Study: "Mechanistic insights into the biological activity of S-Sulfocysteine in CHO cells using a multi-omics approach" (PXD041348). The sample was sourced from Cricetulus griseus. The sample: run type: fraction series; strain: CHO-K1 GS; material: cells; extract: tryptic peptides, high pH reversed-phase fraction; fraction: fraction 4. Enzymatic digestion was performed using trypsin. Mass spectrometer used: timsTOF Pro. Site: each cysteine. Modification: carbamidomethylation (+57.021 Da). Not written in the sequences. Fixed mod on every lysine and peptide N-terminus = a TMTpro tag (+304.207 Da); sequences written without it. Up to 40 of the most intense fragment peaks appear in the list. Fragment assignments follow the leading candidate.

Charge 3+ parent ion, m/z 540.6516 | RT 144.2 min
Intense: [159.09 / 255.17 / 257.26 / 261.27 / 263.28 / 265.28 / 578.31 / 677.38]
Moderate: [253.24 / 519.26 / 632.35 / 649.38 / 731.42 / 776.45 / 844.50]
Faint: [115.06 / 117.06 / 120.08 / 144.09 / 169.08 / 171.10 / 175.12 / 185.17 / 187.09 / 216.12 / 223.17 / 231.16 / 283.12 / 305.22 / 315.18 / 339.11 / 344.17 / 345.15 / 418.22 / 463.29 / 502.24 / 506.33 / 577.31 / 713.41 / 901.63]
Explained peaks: 175.12 -> y1 | 418.22 -> y3 | 519.26 -> y4 | 632.35 -> y5 | 731.42 -> y6 | 844.50 -> y7 | 463.29 -> b2 | 578.31 -> b3 | 677.38 -> b4 | 776.45 -> b5 | 344.17 -> y2-NH3 | 502.24 -> y4-NH3 | 713.41 -> y6-H2O | 649.38 -> a4 | 345.15 -> int TGW | 159.09 -> immonium W
Top candidate: TGDVVIVLTGWR (confidence 99%)
Chemical formula: C68[13C]7H123N17[15N]2O20; Monoisotopic mass: 1618.9367 Da; Precursor error: -2.3 ppm; Intensity explained: 47%; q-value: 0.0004; Observed mass: 1618.933 Da